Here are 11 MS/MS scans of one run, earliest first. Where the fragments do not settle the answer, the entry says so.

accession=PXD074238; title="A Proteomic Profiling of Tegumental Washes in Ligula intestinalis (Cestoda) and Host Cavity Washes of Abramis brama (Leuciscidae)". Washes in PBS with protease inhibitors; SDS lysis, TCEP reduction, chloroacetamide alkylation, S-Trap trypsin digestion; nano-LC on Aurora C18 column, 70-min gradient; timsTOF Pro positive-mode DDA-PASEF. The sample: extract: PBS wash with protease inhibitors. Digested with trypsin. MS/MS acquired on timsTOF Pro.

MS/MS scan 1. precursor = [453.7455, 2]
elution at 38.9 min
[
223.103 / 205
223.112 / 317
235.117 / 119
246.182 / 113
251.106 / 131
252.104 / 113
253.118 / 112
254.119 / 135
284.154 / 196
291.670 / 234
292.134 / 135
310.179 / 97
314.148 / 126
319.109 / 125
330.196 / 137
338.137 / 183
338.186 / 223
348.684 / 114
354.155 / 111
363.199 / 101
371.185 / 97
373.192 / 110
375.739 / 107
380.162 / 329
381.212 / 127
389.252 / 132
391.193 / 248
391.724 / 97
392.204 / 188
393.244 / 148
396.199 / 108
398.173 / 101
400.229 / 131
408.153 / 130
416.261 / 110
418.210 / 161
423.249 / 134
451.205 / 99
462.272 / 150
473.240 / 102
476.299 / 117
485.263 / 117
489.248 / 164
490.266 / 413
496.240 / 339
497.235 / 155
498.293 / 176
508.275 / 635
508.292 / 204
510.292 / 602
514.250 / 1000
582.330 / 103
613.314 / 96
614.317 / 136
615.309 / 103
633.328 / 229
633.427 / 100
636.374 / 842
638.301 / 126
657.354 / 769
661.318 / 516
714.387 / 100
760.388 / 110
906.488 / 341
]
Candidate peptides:
1. [Formyl]-ELKDFVK - less likely, 25%
2. [Formyl]-EIKDFVK - less likely, 25%
The sequence fits with Ile and with Leu.
Peak annotations, taking the likeliest candidate: 246.182 (y2); 393.244 (y3); 508.275 (y4); 636.374 (y5); 514.250 (b4); 661.318 (b5); 760.388 (b6); 490.266 (y4-H2O); 310.179 (y5-NH3 2+); 253.118 (b2-H2O); 381.212 (b3-H2O); 496.240 (b4-H2O); 633.328 (a5); 906.488 (p)

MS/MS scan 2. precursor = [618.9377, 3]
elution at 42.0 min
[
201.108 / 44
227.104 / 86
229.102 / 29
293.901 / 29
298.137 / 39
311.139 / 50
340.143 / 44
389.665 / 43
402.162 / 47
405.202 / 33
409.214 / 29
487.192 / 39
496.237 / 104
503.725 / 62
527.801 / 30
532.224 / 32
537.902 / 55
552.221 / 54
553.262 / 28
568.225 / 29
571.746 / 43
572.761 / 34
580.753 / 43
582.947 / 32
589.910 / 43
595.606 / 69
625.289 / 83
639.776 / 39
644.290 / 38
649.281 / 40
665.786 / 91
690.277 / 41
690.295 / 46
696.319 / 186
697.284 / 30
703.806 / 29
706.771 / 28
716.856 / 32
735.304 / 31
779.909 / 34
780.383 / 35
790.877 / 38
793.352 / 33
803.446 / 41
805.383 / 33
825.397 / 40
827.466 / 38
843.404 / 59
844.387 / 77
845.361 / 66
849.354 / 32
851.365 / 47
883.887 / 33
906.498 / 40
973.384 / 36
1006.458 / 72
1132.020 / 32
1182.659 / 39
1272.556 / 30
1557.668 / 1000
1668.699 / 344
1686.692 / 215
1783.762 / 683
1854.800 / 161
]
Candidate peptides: no reliable match

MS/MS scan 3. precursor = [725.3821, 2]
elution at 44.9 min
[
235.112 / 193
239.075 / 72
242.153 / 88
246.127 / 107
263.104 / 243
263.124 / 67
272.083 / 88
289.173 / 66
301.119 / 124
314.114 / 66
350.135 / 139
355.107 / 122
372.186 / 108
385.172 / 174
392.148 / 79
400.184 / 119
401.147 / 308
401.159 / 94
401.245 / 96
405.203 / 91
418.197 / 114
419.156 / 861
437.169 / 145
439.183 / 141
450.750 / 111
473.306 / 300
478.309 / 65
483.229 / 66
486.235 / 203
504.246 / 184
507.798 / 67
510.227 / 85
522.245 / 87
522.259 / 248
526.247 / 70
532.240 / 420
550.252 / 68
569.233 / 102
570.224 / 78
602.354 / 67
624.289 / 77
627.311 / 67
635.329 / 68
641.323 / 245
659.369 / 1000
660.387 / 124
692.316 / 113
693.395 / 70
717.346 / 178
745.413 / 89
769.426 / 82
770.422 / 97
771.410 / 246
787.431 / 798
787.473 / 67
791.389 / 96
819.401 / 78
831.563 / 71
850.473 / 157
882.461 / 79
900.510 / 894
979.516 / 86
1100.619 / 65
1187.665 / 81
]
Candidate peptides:
1. FDSSLIQGQ[Deamidated]NVIK - highly likely, 90%
2. FDSSLIQGQN[Deamidated]VIK - less likely, 10%
These differ only in where the modification sits.
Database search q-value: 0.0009; Residues whose order the peaks leave open: F1-D2, N10-K13
Peak annotations, taking the likeliest candidate: 473.306 (y4); 602.354 (y5); 659.369 (y6); 787.431 (y7); 900.510 (y8); 1100.619 (y10); 1187.665 (y11); 263.104 (b2); 350.135 (b3); 437.169 (b4); 550.252 (b5); 791.389 (b7); 419.156 (b4-H2O); 532.240 (b5-H2O); 235.112 (a2); 522.259 (a5); 400.184 (GQ[Deamidated]NV internal)

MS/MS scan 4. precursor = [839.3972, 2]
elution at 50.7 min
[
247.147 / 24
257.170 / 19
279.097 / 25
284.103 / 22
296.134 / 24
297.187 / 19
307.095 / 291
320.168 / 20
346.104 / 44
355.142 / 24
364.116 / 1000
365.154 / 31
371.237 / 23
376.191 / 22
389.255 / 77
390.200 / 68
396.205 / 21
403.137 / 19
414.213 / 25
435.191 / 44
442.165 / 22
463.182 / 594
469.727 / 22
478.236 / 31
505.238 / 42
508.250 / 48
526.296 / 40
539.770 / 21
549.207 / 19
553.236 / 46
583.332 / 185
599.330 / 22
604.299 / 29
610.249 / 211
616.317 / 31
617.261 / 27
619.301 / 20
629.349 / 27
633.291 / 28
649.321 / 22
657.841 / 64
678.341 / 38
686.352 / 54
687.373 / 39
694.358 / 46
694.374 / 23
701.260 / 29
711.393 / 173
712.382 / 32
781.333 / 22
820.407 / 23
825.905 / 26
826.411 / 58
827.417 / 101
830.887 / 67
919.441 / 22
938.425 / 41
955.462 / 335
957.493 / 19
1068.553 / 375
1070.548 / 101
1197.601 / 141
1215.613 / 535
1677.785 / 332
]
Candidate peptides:
1. [Formyl]-DYGVFLEDQGHTLR - highly likely, 90%
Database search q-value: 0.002; Residues whose order the peaks leave open: D1-Y2, G10-H11, T12-R14
Peak annotations: 389.255 (y3); 583.332 (y5); 711.393 (y6); 826.411 (y7); 955.462 (y8); 478.236 (y8 2+); 1068.553 (y9); 1215.613 (y10); 657.841 (y11 2+); 686.352 (y12 2+); 307.095 (b2); 364.116 (b3); 463.182 (b4); 610.249 (b5); 371.237 (y3-H2O); 694.358 (y6-NH3); 938.425 (y8-NH3); 469.727 (y8-NH3 2+); 1197.601 (y10-H2O); 649.321 (y11-NH3 2+); 346.104 (b3-H2O); 279.097 (a2); 435.191 (a4); 830.887 (p-NH3 2+); 1677.785 (p); 247.147 (VF internal); 296.134 (GHT internal); 390.200 (FLE internal)

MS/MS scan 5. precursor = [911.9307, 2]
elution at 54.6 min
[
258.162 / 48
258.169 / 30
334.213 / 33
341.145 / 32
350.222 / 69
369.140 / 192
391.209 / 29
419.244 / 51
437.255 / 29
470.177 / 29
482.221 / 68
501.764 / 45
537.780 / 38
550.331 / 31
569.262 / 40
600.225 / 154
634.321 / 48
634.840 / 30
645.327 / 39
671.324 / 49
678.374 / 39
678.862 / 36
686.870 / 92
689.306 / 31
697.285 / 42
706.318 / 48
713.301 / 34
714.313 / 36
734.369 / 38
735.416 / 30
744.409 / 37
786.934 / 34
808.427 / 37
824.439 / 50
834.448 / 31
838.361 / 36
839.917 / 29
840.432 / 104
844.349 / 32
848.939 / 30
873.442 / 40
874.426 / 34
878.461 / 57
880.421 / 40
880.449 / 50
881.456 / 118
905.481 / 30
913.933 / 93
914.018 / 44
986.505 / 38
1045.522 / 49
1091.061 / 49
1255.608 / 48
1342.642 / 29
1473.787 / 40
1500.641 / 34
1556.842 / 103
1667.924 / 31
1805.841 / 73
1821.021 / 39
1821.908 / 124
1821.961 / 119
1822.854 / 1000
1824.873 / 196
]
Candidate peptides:
1. [Formyl]-NPEISHMLNNPELMR - about even, 40%
Peak annotations: 419.244 (y3); 645.327 (y5); 873.442 (y7); 986.505 (y8); 671.324 (y11 2+); 369.140 (b3); 482.221 (b4); 569.262 (b5); 706.318 (b6); 341.145 (a3); 1822.854 (p)

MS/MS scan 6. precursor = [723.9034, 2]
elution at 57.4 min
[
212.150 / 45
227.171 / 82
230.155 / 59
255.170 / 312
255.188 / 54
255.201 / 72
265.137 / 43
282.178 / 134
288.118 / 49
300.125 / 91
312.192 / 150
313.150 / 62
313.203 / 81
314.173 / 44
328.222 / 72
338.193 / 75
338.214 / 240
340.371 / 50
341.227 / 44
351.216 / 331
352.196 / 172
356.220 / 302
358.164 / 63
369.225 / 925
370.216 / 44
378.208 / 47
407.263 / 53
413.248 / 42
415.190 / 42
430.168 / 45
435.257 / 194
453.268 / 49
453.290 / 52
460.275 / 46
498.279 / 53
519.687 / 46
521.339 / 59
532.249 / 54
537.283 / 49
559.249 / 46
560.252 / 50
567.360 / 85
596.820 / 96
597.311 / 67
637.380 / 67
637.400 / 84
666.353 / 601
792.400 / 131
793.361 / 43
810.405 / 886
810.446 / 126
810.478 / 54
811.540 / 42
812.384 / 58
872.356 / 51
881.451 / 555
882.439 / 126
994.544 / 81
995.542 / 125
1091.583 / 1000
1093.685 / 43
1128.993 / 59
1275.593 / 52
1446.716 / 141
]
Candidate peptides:
1. [Formyl]-LITPLASGPAEPPR - highly likely, 90%
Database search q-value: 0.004; Residues whose order the peaks leave open: L1-I2, S7-G8, P9-E11, P12-R14
Peak annotations: 369.225 (y3); 666.353 (y6); 810.405 (y8); 881.451 (y9); 994.544 (y10); 1091.583 (y11); 596.820 (y12 2+); 255.170 (b2); 356.220 (b3); 453.268 (b4); 637.400 (b6); 351.216 (y3-H2O); 352.196 (y3-NH3); 792.400 (y8-H2O); 537.283 (y11-H2O 2+); 338.214 (b3-H2O); 435.257 (b4-H2O); 227.171 (a2); 328.222 (a3); 312.192 (ITP internal); 313.150 (ASGP internal)

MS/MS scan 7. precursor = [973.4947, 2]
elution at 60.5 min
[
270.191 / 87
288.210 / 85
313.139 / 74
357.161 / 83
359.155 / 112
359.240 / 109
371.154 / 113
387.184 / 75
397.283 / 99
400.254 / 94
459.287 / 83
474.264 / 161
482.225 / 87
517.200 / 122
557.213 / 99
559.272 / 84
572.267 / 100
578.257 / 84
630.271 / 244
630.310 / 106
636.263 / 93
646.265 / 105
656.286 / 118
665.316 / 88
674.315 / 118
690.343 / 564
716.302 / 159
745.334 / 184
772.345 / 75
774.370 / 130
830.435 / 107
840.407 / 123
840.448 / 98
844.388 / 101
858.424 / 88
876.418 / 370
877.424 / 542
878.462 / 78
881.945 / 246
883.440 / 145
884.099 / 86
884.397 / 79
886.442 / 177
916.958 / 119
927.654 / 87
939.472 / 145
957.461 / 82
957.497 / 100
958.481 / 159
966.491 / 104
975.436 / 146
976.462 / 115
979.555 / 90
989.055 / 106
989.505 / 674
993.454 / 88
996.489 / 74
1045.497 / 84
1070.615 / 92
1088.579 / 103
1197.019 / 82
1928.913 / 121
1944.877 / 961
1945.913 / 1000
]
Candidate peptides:
1. IAVGSDSDLVIWDTD[Methyl]AVR - about even, 45%
2. IAVGSDSDLVIWDTDAVR[Methyl] - less likely, 35%
3. IAVGSDSDLVIWD[Methyl]TDAVR - less likely, 5%
These differ only in where the modification sits.
Peak annotations, taking the likeliest candidate: 474.264 (y4); 690.343 (y6); 876.418 (y7); 989.505 (y8); 1088.579 (y9); 916.958 (y17 2+); 630.310 (b7); 745.334 (b8); 858.424 (b9); 957.497 (b10); 840.407 (b9-H2O); 939.472 (b10-H2O); 359.155 (VGSD internal)

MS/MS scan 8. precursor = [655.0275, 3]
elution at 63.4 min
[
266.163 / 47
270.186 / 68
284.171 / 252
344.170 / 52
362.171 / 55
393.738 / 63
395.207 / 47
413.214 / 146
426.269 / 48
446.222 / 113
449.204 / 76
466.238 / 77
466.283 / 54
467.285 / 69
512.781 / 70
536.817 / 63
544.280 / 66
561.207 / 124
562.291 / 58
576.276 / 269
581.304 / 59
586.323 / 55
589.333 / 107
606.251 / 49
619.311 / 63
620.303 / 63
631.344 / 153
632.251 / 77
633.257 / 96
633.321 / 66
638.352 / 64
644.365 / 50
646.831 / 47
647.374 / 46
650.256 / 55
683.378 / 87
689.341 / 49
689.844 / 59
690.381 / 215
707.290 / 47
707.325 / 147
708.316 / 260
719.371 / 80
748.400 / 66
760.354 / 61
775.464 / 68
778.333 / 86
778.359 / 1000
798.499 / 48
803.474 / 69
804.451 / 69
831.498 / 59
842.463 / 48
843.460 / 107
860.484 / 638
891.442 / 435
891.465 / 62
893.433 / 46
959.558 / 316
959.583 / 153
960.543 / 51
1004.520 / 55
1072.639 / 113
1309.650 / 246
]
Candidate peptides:
1. KLSP[Oxidation]FTLGVLIAMYEHK - more likely than not, 70%
Peak annotations: 284.171 (y2); 413.214 (y3); 576.276 (y4); 707.325 (y5); 778.359 (y6); 891.442 (y7); 446.222 (y7 2+); 1004.520 (y8); 589.333 (b5); 690.381 (b6); 803.474 (b7); 860.484 (b8); 959.558 (b9); 1072.639 (b10); 536.817 (b10 2+); 266.163 (y2-H2O); 395.207 (y3-H2O); 760.354 (y6-H2O); 842.463 (b8-H2O); 843.460 (b8-NH3); 362.171 (P[Oxidation]FT internal); 449.204 (SP[Oxidation]FT internal); 631.344 (P[Oxidation]FTLGV internal)

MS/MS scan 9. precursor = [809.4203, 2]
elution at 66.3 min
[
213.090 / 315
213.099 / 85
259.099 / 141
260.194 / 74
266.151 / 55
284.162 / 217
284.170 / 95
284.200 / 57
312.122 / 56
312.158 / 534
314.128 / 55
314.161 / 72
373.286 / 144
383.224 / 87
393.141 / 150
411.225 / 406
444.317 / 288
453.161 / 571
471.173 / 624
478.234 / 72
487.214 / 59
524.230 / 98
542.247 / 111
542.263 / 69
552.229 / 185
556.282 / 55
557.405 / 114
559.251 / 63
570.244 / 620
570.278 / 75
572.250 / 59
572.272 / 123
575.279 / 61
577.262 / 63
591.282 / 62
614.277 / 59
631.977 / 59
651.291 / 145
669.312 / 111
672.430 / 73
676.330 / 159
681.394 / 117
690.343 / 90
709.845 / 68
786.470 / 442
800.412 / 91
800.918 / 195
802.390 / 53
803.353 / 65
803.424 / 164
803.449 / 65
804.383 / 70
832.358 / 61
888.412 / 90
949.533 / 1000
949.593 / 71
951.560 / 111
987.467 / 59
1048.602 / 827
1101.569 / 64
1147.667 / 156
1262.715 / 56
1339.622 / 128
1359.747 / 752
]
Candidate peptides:
1. [Formyl]-ETPDVVYNDIALLK - highly likely, 85%
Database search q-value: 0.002; Residues whose order the peaks leave open: E1-T2, L13-K14
Peak annotations: 260.194 (y2); 373.286 (y3); 444.317 (y4); 557.405 (y5); 672.430 (y6); 786.470 (y7); 949.533 (y8); 1048.602 (y9); 1147.667 (y10); 1262.715 (y11); 1359.747 (y12); 471.173 (b4); 570.244 (b5); 669.312 (b6); 832.358 (b7); 453.161 (b4-H2O); 552.229 (b5-H2O); 651.291 (b6-H2O); 542.247 (a5); 800.412 (p-H2O 2+); 800.918 (p-NH3 2+); 312.158 (PDV internal); 393.141 (YND internal); 411.225 (PDVV internal)

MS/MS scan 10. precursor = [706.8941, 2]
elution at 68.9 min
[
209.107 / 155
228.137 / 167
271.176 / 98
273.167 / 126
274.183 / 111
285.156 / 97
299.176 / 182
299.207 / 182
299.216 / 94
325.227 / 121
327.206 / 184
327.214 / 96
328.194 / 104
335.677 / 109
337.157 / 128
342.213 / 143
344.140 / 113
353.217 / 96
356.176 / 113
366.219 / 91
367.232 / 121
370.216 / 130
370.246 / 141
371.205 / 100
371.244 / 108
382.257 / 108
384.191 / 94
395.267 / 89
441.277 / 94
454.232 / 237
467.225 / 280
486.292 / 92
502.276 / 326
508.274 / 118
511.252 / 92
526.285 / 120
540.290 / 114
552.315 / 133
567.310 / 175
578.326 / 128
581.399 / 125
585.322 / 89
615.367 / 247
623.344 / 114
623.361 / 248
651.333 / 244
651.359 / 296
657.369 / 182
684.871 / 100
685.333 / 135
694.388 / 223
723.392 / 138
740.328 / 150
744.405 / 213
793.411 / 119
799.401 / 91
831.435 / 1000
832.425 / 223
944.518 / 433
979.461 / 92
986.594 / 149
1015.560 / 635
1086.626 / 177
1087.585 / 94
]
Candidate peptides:
1. VGGLAALSELHAFK - almost certain, 99%
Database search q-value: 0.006; Residues whose order the peaks leave open: G2-L4, H11-K14
Peak annotations: 502.276 (y4); 615.367 (y5); 744.405 (y6); 831.435 (y7); 944.518 (y8); 1015.560 (y9); 508.274 (y9 2+); 657.369 (y13 2+); 327.206 (b4); 299.207 (a4); 228.137 (GGL internal); 467.225 (SELH internal)

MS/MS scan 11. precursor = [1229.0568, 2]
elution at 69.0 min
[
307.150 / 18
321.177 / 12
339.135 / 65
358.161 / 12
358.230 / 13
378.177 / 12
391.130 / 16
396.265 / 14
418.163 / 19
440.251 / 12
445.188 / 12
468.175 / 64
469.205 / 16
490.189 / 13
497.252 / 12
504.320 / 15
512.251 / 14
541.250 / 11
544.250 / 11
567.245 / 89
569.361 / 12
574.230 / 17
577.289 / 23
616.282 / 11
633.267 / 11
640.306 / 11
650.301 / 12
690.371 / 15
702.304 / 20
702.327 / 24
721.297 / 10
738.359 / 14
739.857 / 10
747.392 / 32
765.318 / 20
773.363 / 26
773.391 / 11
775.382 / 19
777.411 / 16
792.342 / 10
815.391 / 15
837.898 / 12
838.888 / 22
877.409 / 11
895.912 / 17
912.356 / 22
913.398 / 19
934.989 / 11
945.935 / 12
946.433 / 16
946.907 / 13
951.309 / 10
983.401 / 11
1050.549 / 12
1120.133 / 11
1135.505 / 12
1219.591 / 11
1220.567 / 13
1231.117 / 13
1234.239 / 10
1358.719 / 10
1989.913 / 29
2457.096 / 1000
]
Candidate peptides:
1. [Formyl]-YFEVTDEAPYVHYLSMYSSK - about even, 40%
Peak annotations: 321.177 (y3); 702.304 (y6); 815.391 (y7); 773.363 (y13 2+); 837.898 (y14 2+); 945.935 (y16 2+); 1989.913 (y17); 339.135 (b2); 468.175 (b3); 567.245 (b4); 912.356 (b7); 983.401 (b8); 765.318 (b6-H2O); 2457.096 (p); 946.433 (y16 2+ iso1)